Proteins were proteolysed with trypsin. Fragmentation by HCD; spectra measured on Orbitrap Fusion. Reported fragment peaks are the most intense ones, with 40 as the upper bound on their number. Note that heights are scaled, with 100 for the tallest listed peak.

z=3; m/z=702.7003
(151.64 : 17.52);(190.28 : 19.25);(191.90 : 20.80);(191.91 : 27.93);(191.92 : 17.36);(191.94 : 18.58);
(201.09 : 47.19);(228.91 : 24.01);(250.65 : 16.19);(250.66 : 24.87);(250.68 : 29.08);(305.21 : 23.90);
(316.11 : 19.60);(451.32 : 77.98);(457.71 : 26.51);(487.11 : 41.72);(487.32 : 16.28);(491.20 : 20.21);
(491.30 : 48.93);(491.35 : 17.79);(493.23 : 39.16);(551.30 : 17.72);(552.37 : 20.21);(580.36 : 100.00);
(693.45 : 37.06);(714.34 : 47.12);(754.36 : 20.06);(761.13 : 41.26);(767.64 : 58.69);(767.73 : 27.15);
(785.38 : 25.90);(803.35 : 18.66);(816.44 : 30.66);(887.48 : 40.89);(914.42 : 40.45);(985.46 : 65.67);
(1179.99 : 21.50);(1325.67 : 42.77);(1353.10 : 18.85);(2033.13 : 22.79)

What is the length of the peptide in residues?
13 amino acid residues.

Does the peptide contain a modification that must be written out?
Yes. Modification entry: a TMTpro tag on the N-terminus, phosphorylation on S1 and a TMTpro tag on K13.

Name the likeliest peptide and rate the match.
(tmtpro)-S(ph)LEAEALAEDIEK(tmtpro)
Reliability: firm

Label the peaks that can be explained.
[(580.36, "y2"), (451.32, "y1"), (985.46, "b6"), (714.34, "b3"), (887.48, "b6-H3PO4"), (914.42, "b5"), (693.45, "y3"), (816.44, "b5-H3PO4"), (785.38, "b4"), (305.21, "cleaved tag"), (316.11, "int(AED)"), (487.32, "b2-H3PO4")]

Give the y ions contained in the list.
y1, y2 and y3.

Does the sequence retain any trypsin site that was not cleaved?
Zero missed sites.

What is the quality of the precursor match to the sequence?
The error is 0.0 ppm relative to the theoretical m/z of 702.7003.

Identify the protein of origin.
SLIT-ROBO Rho GTPase-activating protein 3 (Srgap3, Q812A2), residues 954 to 966.